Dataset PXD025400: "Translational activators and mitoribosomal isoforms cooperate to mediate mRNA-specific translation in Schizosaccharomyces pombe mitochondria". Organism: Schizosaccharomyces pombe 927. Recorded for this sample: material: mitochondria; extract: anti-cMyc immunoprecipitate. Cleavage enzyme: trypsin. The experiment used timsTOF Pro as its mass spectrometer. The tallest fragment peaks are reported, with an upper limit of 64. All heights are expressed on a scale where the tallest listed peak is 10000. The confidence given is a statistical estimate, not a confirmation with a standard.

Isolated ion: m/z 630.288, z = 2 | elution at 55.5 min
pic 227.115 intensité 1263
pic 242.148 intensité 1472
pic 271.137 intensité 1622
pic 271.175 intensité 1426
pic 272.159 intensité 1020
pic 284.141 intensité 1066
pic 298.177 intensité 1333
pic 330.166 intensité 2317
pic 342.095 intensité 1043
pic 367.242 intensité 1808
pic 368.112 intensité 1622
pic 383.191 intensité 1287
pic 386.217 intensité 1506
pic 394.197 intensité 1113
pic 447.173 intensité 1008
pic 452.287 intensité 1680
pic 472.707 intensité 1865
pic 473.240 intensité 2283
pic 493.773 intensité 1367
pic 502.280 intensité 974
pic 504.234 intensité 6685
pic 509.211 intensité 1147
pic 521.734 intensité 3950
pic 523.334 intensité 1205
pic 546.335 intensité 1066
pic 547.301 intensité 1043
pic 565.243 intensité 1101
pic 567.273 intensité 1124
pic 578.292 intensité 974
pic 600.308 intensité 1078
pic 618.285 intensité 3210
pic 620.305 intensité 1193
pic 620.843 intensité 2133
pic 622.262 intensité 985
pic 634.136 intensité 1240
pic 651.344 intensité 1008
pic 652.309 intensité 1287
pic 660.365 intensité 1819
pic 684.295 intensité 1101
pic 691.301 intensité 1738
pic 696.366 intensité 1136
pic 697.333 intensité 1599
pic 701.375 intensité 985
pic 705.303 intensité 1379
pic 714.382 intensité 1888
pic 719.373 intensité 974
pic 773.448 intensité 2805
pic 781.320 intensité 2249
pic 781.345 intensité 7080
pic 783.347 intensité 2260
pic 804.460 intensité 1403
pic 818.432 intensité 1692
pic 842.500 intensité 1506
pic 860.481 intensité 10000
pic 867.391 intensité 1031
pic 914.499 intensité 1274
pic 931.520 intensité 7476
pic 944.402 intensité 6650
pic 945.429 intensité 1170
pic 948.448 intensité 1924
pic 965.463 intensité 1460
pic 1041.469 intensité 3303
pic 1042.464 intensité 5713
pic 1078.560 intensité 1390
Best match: AFPYYNAEER - 99%
Theoretical neutral mass: 1258.5619 Da | Bonds covered: 5 of 9 | Source protein: Uncharacterized protein PB1E7.11c (SPAPB1E7.11c, Q9C0Z8) | Neutral mass: 1258.561 Da | Order not shown by the fragments: A1-F2, A7-R10
Fragment annotation: y7++ = 472.71, y4+ = 504.23, y5+ = 618.29, y6+ = 781.35, y7+ = 944.40, y8+ = 1041.47